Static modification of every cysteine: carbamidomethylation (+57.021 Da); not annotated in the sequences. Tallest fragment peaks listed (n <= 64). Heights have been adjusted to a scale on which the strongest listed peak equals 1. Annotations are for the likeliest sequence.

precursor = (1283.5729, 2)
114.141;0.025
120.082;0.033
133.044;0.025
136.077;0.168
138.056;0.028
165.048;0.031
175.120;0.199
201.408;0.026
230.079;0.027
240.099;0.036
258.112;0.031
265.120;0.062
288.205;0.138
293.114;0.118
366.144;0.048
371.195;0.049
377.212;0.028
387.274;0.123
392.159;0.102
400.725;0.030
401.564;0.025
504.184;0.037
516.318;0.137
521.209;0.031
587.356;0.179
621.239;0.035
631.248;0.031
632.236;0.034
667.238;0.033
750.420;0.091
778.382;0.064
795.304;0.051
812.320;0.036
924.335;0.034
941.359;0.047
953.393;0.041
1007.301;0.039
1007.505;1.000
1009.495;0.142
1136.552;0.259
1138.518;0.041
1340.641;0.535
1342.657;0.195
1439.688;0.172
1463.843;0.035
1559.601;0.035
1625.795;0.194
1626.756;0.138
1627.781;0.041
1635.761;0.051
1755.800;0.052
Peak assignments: 175.120 y(1); 288.205 y(2); 387.274 y(3); 516.318 y(4); 587.356 y(5); 750.420 y(6); 1007.505 y(8); 1136.552 y(9); 1340.641 y(11); 293.114 b(2); 812.320 b(7); 667.238 b(6)-NH3; 795.304 b(7)-NH3; 924.335 b(8)-NH3; 265.120 a(2); 240.099 int(QE-H2O); 258.112 int(QE); 392.159 int(YGGN); 621.239 int(PCYAE); 120.082 imm F; 133.044 imm C(cam); 136.077 imm Y
Best hit: YQ[Deamidated]YGGNQEGEVGFEPCYAEVLR (prob. 0.98)
Modifications: deamidation on Q2
Formula: C113H160N28O39S
Calculated mass: 2565.1118 Da
Mass error: +7.6 ppm
Share of listed intensity explained: 66%
Backbone bonds with an ion: 11 of 21
Protein: Nucleoside diphosphate phosphatase ENTPD5 (ENTPD5, O75356)
Precursor neutral mass: 2565.131 Da
Order taken from the database: Y1-Q2, Y3-Q7, E8-V11, G12-F13, P15-C16

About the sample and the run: Sample origin: Homo sapiens. Sample details: method: Q Exactive, LC-MS/MS. Enzymatic digestion was performed using trypsin. Acquired with HCD fragmentation.